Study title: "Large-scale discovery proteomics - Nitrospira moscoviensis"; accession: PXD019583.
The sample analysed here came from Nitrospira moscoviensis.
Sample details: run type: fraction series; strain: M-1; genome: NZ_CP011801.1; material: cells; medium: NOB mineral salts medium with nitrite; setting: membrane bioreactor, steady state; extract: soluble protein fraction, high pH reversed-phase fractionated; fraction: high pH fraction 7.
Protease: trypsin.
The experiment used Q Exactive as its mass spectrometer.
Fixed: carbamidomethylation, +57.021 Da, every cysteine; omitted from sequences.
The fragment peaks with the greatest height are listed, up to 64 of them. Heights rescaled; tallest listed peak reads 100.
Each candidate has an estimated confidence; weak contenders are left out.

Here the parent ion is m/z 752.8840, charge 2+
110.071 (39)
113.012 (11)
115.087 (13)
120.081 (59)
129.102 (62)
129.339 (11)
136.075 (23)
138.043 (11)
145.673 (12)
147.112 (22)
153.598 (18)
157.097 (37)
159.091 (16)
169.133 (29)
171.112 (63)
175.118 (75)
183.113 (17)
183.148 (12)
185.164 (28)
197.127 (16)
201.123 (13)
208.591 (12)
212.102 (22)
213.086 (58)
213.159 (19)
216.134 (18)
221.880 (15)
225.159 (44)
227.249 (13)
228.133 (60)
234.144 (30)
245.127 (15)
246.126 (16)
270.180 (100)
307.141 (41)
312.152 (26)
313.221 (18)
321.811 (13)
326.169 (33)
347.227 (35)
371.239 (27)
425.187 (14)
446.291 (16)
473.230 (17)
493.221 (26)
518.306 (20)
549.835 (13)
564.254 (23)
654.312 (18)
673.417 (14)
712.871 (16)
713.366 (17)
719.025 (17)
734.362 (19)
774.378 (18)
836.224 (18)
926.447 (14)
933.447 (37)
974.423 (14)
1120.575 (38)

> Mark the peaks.
ion	m/z
imm F	120.081
y1-H2O	129.102
y1	147.112
imm W	159.091
a2	169.133
b2	197.127
y2	307.141
b3	312.152
int. PDL	326.169
y3	493.221
y4	564.254
y6	734.362
y8	933.447

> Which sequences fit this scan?
* VPDLFAQAVAWCK (high)
Looks chimeric with: LGVIGGAFDNLVLSK, charge 2, m/z 751.93; its peaks: b2 171.112, y2 234.144, b3 270.180, y3 347.227, y4 446.291, y6 673.417